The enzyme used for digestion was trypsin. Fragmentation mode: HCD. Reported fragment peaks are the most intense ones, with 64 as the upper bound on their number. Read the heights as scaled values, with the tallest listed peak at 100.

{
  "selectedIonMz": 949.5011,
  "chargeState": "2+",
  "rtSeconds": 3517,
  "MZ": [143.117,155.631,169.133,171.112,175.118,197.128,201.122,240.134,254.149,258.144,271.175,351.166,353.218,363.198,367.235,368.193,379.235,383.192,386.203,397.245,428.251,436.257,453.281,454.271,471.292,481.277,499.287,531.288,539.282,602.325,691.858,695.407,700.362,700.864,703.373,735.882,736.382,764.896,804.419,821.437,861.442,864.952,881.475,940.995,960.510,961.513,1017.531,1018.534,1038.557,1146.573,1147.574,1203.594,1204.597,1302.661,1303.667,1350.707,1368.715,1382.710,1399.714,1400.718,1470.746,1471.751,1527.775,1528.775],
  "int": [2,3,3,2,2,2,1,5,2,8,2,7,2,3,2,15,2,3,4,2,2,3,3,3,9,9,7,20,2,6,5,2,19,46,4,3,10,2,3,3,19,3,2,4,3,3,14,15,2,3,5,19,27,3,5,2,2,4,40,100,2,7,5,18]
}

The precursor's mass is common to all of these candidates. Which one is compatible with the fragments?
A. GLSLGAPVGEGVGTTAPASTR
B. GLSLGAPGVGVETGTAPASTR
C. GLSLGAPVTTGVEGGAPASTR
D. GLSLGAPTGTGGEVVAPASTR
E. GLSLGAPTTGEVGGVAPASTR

Candidate A, GLSLGAPVGEGVGTTAPASTR. Counting the matched b and y ions gives 23 for A, 17 for B, 16 for C, 14 for D and 14 for E.

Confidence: 0.99
Ions assigned:
| m/z | ion |
|---|---|
| 143.12 | a2 |
| 169.13 | internal-PV-CO |
| 171.11 | b2 |
| 175.12 | y1 |
| 197.13 | internal-PV |
| 201.12 | internal-LS |
| 240.13 | b3-H2O |
| 254.15 | internal-PVG |
| 258.14 | b3 |
| 353.22 | b4-H2O |
| 363.20 | y3 |
| 383.19 | internal-PVGE |
| 428.25 | b5 |
| 471.29 | a6 |
| 481.28 | b6-H2O |
| 499.29 | b6 |
| 531.29 | y5 |
| 539.28 | internal-PVGEGV |
| 602.33 | y6 |
| 695.41 | b8 |
| 700.36 | y15++ |
| 703.37 | y7 |
| 735.88 | y16++ |
| 804.42 | y8 |
| 861.44 | y9 |
| 881.48 | b10 |
| 941.00 | p-NH3++ |
| 960.51 | y10 |
| 961.51 | y10 M+1 |
| 1017.53 | y11 |
| 1018.53 | y11 M+1 |
| 1146.57 | y12 |
| 1203.59 | y13 |
| 1204.60 | y13 M+1 |
| 1302.66 | y14 |
| 1399.71 | y15 |
| 1470.75 | y16 |
| 1527.78 | y17 |